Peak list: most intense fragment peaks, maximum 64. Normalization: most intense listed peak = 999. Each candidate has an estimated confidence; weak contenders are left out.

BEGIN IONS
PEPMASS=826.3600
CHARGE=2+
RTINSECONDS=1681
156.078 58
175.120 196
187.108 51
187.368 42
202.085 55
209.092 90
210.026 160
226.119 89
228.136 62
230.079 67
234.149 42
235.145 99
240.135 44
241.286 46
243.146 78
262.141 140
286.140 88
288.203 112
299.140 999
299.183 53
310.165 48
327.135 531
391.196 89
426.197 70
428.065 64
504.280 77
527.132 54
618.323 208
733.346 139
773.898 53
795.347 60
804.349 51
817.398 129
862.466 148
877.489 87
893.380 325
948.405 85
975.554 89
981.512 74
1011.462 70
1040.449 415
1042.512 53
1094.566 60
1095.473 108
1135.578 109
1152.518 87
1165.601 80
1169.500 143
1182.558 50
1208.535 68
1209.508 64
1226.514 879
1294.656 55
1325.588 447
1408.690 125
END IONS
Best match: YYVGEFC[Carbamidomethyl]DNLSER, probability 99%
Mods: carbamidomethylation on C7
Matched intensity: 61%
Bond coverage: 10 of 12
Neutral mass: 1650.705 Da
What each peak is:
175.120 → y1
228.136 → int. NL
230.079 → int. DN
286.140 → int. VGE
299.140 → a2
327.135 → b2
391.196 → y3
426.197 → b3
504.280 → y4
618.323 → y5
733.346 → y6
893.380 → y7
1040.449 → y8
1169.500 → y9
1226.514 → y10
1325.588 → y11

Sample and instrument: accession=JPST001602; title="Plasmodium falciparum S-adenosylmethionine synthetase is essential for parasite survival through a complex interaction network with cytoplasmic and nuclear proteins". Experimental condition: organism: Plasmodium falciparum; strain: NF54; extract: streptavidin pull-down of biotinylated proteins; method: nanoLC-MS/MS Orbitrap Exploris 480 DDA positive mode. Proteolysis: trypsin. The experiment used HCD for fragmentation.